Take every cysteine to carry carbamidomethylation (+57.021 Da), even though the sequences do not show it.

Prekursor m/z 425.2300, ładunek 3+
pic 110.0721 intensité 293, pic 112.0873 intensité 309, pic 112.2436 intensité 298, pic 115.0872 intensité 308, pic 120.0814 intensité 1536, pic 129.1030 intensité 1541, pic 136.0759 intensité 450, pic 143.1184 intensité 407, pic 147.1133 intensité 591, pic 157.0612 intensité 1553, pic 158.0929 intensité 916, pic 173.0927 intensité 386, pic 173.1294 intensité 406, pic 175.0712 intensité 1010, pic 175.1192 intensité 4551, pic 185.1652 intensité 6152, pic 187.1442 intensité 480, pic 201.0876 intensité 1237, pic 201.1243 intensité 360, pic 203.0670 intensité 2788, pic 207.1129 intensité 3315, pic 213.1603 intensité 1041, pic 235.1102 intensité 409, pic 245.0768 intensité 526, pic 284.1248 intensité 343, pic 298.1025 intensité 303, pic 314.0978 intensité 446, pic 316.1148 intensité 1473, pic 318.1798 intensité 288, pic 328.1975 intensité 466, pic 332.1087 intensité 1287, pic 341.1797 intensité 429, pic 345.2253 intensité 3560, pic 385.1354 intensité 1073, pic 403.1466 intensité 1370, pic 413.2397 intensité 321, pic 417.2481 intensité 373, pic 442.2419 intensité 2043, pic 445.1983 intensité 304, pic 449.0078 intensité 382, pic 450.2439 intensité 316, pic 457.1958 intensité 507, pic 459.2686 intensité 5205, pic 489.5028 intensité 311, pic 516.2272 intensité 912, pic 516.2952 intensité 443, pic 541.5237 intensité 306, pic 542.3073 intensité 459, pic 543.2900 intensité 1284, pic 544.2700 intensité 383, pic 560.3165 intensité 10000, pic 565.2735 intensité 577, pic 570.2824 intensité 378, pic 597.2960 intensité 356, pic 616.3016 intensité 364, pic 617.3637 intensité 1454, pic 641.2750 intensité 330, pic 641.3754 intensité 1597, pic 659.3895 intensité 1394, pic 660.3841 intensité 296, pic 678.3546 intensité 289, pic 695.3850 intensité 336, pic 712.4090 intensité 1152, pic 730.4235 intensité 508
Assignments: 112.09 = immonium R-NH3 | 158.09 = y1-NH3 | 173.09 = int. EA-CO | 173.13 = int. VT-CO | 175.07 = int. SD-CO | 175.12 = y1 | 185.17 = a2 | 201.09 = int. EA | 201.12 = int. VT | 203.07 = int. SD | 213.16 = b2 | 245.08 = int. DE | 298.10 = int. DEA-H2O | 314.10 = int. SDE-H2O | 316.11 = int. DEA | 328.20 = y3-NH3 | 332.11 = int. SDE | 345.23 = y3 | 403.15 = int. SDEA | 442.24 = y4-NH3 | 459.27 = y4 | 542.31 = y5-H2O | 543.29 = y5-NH3 | 560.32 = y5 | 641.38 = y6-H2O | 659.39 = y6 | 712.41 = y7-H2O | 730.42 = y7
Candidate sequences:
  LVSDEAVTNGLR (very high)
Mass error: +0.6 ppm
Bonds covered: 7 of 11
Protein match: Vang-like protein 1 (VANGL1, Q8TAA9)
Location: 465-476
Measured neutral mass: 1272.668 Da

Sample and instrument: The sample is from Homo sapiens. The protease here was trypsin. Acquired with HCD fragmentation.